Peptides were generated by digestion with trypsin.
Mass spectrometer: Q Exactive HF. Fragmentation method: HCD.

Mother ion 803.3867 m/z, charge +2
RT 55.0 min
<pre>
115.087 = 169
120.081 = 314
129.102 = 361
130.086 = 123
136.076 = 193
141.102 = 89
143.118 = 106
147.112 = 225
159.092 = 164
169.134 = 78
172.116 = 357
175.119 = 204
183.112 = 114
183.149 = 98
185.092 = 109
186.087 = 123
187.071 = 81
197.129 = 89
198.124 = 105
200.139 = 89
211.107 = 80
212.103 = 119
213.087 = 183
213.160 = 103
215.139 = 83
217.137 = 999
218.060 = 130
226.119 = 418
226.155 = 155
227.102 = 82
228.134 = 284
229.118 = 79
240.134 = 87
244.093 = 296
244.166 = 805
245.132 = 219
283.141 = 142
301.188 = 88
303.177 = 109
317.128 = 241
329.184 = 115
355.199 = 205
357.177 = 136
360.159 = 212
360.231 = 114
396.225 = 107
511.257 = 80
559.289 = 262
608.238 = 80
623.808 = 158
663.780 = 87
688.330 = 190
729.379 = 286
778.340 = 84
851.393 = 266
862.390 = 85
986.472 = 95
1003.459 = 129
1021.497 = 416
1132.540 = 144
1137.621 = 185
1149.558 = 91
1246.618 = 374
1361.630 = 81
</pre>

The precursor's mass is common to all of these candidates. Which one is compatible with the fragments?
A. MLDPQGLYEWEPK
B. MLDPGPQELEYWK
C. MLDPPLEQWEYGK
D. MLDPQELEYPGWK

A - MLDPQGLYEWEPK. Matched b and y ions by option: 13 for A, 7 for B, 7 for C and 9 for D.

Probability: 99%
Labelled peaks:
m/z 217.137: a2+
m/z 244.166: y2+
m/z 226.119: internal PQ
m/z 1021.497: y8+
m/z 1246.618: y10+
m/z 129.102: y1-H2O+
m/z 851.393: y6+
m/z 559.289: y4+
m/z 147.112: y1+
m/z 245.132: b2+
m/z 360.159: b3+
m/z 355.199: y3-H2O+
m/z 136.076: immonium Y
m/z 688.330: y5+
m/z 213.087: internal DP
m/z 159.092: immonium W
m/z 623.808: y10++
m/z 226.155: y2-H2O+
m/z 1132.540: y9-NH3+
m/z 283.141: internal PQG
m/z 130.086: y1-NH3+
m/z 186.087: internal QG
m/z 185.092: internal DP-CO
m/z 396.225: internal PQGL
m/z 198.124: internal PQ-CO
m/z 1149.558: y9+
m/z 227.102: internal EP
m/z 1361.630: y11+
m/z 608.238: internal YEWE
m/z 511.257: y8++
m/z 229.118: internal LD